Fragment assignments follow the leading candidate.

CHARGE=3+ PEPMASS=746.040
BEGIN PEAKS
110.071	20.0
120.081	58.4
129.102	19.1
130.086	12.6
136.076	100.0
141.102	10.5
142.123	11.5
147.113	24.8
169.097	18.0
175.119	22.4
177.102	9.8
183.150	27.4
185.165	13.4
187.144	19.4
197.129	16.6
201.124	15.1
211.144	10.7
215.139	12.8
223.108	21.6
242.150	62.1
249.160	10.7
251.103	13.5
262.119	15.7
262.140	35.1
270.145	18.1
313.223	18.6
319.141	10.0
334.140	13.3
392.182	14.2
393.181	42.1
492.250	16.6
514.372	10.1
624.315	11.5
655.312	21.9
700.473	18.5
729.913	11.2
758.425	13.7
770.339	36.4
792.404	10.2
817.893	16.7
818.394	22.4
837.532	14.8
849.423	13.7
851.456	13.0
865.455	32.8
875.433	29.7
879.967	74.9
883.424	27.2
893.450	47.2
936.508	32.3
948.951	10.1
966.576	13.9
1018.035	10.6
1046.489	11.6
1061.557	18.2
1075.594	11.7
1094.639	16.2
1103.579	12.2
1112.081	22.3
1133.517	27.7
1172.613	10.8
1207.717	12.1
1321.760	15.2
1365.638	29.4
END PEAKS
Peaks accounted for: none made
Assignment: unidentified
Precursor neutral mass: 2235.098 Da

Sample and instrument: Digested with trypsin. Acquired with HCD fragmentation.